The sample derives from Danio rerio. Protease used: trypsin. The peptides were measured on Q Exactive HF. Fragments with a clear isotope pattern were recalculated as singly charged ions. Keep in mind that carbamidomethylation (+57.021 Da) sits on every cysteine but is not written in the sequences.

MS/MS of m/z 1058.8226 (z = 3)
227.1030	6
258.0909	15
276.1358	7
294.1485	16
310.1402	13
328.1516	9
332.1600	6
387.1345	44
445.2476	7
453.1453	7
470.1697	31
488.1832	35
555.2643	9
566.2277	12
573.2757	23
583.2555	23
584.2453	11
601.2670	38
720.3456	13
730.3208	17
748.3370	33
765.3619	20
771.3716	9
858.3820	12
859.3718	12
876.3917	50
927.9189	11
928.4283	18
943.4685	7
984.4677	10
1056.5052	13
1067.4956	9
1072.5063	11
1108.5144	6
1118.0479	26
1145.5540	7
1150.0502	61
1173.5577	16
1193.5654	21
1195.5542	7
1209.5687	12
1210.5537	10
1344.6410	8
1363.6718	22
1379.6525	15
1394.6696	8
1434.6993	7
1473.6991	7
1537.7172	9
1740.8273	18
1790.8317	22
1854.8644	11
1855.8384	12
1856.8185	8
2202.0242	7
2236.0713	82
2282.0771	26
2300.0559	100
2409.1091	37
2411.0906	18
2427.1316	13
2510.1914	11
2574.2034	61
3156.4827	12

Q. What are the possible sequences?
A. CPETLFQPSFIGMESAGIHETAYNSIM[Oxidation]K
Est. probability: 0.95

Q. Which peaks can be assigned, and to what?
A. 2574.2034 [y23]; 1150.0502 [y21++]; 876.3917 [b7]; 387.1345 [b3]; 601.2670 [b5]; 2409.1091 [y22-H2O]; 488.1832 [b4]; 748.3370 [b6]; 470.1697 [b4-H2O]; 1118.0479 [y21-CH4SO++]; 2282.0771 [y21-NH3]; 583.2555 [b5-H2O]; 1790.8317 [y17-CH4SO]; 1193.5654 [b22-H2O++]; 928.4283 [y17++ isotope]; 730.3208 [b6-H2O]; 294.1485 [y2]; 1379.6525 [y12]; 258.0909 [b2]; 310.1402 [int. PET-H2O]; 2427.1316 [y22]; 858.3820 [b7-H2O]; 1209.5687 [y10]; 859.3718 [b7-NH3]; 2510.1914 [y23-CH4SO]; 1854.8644 [y17]; 1072.5063 [y9]; 927.9189 [y17++]; 984.4677 [y18++]; 771.3716 [y6]; 328.1516 [int. PET]; 1537.7172 [y14]; 1394.6696 [y25++]; 276.1358 [y2-H2O]; 943.4685 [y8]; 445.2476 [int. PSFI]; 1145.5540 [y10-CH4SO]; 2202.0242 [y20]; 332.1600 [int. PSF]; 227.1030 [int. PE]